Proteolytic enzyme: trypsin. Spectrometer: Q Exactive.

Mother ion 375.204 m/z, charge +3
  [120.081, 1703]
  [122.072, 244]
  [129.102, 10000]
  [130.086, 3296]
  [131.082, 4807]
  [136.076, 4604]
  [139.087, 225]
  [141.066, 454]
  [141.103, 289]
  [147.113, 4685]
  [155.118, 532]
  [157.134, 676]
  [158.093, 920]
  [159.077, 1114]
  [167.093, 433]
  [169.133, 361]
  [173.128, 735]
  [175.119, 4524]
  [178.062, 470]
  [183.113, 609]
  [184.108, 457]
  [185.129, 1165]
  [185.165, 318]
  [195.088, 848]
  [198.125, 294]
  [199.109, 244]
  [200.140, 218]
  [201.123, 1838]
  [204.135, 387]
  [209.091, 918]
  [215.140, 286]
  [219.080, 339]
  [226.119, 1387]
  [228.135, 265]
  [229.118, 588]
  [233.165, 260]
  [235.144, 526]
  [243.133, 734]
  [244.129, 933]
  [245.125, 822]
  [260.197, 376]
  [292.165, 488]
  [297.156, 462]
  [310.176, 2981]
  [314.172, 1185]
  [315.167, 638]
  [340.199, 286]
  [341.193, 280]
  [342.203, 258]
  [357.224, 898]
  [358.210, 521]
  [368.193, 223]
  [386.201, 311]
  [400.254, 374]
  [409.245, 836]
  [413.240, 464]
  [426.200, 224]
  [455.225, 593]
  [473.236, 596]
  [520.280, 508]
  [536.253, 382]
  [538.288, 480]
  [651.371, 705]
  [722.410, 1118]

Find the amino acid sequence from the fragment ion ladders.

Precursor at m/z 375.204 and 3+, hence neutral mass 1122.590 Da.

y series, C-terminal residue first, counted from water plus a proton (19.018):
y1 147.113: +128.095 = K
y2 310.176: +163.063 = Y
y3 409.245: +99.069 = V
y4 538.288: +129.043 = E
y5 651.371: +113.083 = L/I
y6 722.410: +71.039 = A
From the final y ion to the whole peptide (MH+): 401.19 = a gap, not read here

b series | from N-terminus | start H+ (1.007):
b2 159.077: +158.070 = a mass that would fit A + S, or G + T
b ion 473.236: +314.159 = a mass that would fit K + W

The complement of y 722.410 lies 243.12 from b 159.077: a mass that would fit D + K, or G + W, or R + S

The steps fix (158.070 Da)(243.12 Da)ALEVYK, where a mass stands for residues that they leave open. I and L are not distinguished.

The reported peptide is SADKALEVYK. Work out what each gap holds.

Gap 158.070 -> SA (158.069)
Gap 243.12 -> DK (243.122)
The peptide's calculated mass is 1122.592 Da.

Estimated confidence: high, 99%
Fragment annotation: 129.102 (y1-H2O), 130.086 (y1-NH3), 131.082 (a2), 136.076 (immonium Y), 141.066 (b2-H2O), 147.113 (y1), 159.077 (b2), 292.165 (y2-H2O), 310.176 (y2), 314.172 (internal-ALE), 315.167 (internal-ADK), 342.203 (internal-LEV), 386.201 (internal-ADKA), 409.245 (y3), 413.240 (internal-ALEV), 455.225 (b5-H2O), 473.236 (b5), 520.280 (y4-H2O), 538.288 (y4), 651.371 (y5), 722.410 (y6)